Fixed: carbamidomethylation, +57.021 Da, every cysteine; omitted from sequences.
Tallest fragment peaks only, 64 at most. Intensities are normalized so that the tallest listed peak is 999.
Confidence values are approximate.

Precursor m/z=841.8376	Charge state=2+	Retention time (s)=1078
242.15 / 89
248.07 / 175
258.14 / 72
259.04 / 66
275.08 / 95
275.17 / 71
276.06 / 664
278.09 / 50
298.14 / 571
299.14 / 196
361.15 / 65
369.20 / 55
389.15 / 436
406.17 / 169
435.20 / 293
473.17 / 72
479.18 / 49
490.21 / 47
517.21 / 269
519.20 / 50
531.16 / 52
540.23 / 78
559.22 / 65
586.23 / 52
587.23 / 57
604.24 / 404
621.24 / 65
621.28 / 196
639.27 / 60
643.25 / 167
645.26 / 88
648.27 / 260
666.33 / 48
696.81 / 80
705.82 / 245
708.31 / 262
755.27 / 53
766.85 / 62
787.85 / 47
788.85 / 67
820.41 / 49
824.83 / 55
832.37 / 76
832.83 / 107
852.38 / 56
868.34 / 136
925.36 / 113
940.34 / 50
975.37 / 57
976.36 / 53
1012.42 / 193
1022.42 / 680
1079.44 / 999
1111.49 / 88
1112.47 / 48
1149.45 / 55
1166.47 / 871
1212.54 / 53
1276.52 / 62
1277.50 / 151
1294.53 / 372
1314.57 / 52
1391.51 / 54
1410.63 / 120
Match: DCIQSGPGCSWCQK
Confidence: high, 99%
Modifications: only the fixed ones | Elemental formula: C67H103N21O24S3 | Monoisotopic mass: 1681.6647 Da | Bonds covered: 11 of 13 | Protein match: Integrin beta-2 (Itgb2, P11835) | Location: 36-49
Matched peaks: y2 at 275.17 | y3 at 435.20 | y4 at 621.28 | y5 at 708.31 | y6 at 868.34 | y7 at 925.36 | y8 at 1022.42 | y9 at 1079.44 | y9^2 at 540.23 | y10 at 1166.47 | y11 at 1294.53 | b2 at 276.06 | b3 at 389.15 | b4 at 517.21 | b5 at 604.24 | b9 at 975.37 | y2-NH3 at 258.14 | y10-NH3 at 1149.45 | y11-H2O at 1276.52 | y11-NH3 at 1277.50 | y11-NH3^2 at 639.27 | b5-H2O at 586.23 | b6-H2O at 643.25 | a2 at 248.07 | a3 at 361.15 | p-H2O^2 at 832.83 | int IQ at 242.15

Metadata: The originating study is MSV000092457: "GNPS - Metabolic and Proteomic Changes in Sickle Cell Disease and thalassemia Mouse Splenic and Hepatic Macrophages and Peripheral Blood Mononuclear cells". Sample: Mus musculus. Conditions of this sample: material: spleen macrophages; health: beta-thalassemia; genotype: Hbbth3/+ (heterozygous beta1/beta2 globin deletion). The peptides result from digestion with trypsin. Source instrument: timsTOF Pro 2.